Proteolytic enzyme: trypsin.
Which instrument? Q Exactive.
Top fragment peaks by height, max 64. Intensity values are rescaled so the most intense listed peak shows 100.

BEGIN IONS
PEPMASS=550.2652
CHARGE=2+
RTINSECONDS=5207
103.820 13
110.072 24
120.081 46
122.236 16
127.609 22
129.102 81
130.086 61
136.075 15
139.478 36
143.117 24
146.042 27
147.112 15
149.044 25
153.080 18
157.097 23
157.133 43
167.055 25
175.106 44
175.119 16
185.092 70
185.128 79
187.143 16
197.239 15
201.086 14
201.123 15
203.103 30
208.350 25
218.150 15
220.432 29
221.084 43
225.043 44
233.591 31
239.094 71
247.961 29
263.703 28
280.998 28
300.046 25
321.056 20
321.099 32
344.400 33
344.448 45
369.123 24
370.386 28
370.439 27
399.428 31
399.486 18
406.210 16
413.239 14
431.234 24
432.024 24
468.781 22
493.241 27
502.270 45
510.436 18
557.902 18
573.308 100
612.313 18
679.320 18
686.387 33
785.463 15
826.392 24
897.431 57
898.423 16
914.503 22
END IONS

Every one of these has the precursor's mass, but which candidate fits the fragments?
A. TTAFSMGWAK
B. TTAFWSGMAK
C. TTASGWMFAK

Option B. Count the b and y ions that match: 6 for A, 8 for B and 5 for C.

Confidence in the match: almost certain, 99%
Fragment ions: imm. F at 120.081, y1-H2O at 129.102, y1-NH3 at 130.086, y1 at 147.112, a2 at 175.106, b2-H2O at 185.092, y2-NH3 at 201.123, b2 at 203.103, y2 at 218.150, y4 at 406.210, y5 at 493.241, y6 at 679.320, y7 at 826.392, y8 at 897.431